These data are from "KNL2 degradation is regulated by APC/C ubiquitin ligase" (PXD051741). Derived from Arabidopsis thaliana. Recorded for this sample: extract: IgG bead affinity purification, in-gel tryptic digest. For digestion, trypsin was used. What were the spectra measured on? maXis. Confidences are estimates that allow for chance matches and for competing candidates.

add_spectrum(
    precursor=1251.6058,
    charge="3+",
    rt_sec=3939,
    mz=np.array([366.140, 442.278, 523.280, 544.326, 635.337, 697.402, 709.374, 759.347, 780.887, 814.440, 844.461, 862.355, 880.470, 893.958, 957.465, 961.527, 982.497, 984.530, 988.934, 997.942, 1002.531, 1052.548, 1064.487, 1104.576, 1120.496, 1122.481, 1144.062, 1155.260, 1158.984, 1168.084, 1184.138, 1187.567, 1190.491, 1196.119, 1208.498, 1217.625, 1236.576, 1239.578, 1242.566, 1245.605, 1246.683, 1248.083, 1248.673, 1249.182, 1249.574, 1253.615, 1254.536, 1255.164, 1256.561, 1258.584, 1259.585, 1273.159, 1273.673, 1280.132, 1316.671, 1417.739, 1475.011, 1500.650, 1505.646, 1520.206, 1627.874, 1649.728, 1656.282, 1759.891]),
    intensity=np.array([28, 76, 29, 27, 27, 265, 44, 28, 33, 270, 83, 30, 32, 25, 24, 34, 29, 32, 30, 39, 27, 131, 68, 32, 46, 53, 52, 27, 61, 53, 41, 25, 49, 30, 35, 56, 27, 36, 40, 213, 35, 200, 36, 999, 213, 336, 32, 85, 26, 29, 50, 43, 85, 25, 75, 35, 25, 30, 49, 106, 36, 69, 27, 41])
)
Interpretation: ISSSNDGSNSTASPISGSPTFMPISINTGTFPGTPAVR
ID confidence: 90%
Mods: none
Chemical formula: C160H254N44O58S
Monoisotopic mass: 3751.7999 Da
Matched intensity: 34%
Bond coverage: 13 of 37
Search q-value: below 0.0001
Neutral mass: 3751.796 Da
Identified fragments:
- y4, 442.278
- y7, 697.402
- y14^2+, 709.374
- y16^2+, 814.440
- y8, 844.461
- b9, 862.355
- y10-H2O, 984.530
- y10, 1002.531
- y20^2+, 1052.548
- y23^2+, 1168.084
- b13-H2O, 1190.491
- b13, 1208.498
- y12, 1217.625
- p-H2O^3+, 1245.605
- y25^2+, 1273.159
- y26^2+, 1316.671
- y14, 1417.739
- b16, 1505.646
- y16, 1627.874
- b18, 1649.728